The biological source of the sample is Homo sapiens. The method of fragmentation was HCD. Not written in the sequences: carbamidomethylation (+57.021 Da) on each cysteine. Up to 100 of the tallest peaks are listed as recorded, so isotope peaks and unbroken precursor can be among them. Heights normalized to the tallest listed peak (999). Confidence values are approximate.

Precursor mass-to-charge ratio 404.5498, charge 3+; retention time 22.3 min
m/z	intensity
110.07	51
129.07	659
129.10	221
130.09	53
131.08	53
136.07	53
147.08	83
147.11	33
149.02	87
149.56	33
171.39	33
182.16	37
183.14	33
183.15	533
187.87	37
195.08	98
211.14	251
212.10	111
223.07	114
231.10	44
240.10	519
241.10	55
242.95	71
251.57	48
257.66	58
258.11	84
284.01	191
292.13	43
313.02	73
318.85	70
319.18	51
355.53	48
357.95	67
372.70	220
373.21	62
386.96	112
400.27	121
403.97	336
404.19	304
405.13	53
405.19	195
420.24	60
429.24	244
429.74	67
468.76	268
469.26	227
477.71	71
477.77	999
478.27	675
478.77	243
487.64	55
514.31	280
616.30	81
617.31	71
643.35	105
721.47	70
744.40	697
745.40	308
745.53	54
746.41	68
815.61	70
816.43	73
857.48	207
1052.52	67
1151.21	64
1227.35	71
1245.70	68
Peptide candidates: {"EQPLTENPRK": "99%"}
Mods: none | Formula: C51H86N16O18 | Error: -2.5 ppm | Backbone bonds with an ion: 7 of 9 | Order not fixed by the main ion series: E1-Q2, P8-R9
Fragment annotation: [(147.11, "y(1)+"), (400.27, "y(3)+"), (514.31, "y(4)+"), (257.66, "y(4)++"), (643.35, "y(5)+"), (744.40, "y(6)+"), (372.70, "y(6)++"), (857.48, "y(7)+"), (429.24, "y(7)++"), (477.77, "y(8)++"), (318.85, "y(8)+++"), (258.11, "b(2)+"), (129.10, "y(1)-H2O+"), (130.09, "y(1)-NH3+"), (420.24, "y(7)-H2O++"), (468.76, "y(8)-H2O++"), (240.10, "b(2)-H2O+"), (183.15, "internal-PL-CO"), (211.14, "internal-PL"), (212.10, "internal-NP"), (231.10, "internal-TE"), (241.10, "b(2)-H2O+ isotope"), (373.21, "y(6)++ isotope"), (429.74, "y(7)++ isotope"), (469.26, "y(8)-H2O++ isotope"), (478.27, "y(8)++ isotope"), (478.77, "y(8)++ 2nd isotope"), (745.40, "y(6)+ isotope")]